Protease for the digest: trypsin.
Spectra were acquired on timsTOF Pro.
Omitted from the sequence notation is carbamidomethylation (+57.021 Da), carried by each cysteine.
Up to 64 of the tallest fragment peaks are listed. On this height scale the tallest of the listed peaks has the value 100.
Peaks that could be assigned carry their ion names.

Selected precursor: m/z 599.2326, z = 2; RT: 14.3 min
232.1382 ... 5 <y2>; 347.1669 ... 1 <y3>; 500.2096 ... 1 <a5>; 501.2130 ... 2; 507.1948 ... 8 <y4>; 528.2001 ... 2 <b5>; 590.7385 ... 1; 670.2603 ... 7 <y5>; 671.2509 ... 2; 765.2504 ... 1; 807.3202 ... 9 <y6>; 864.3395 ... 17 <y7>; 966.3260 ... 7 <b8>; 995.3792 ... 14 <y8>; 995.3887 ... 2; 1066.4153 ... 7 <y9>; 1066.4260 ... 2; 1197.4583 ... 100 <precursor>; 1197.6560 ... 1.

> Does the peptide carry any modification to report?
No, none to report.

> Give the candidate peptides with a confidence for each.
1. MAMGHYCDGR, 0.99

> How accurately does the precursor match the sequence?
Referenced to the computed m/z of 599.2335, the error is -1.6 ppm.

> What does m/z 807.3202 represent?
m/z 807.3202 is identified as y6, representing the last 6 residues (HYCDGR), charge 1+.

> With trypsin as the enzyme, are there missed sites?
None.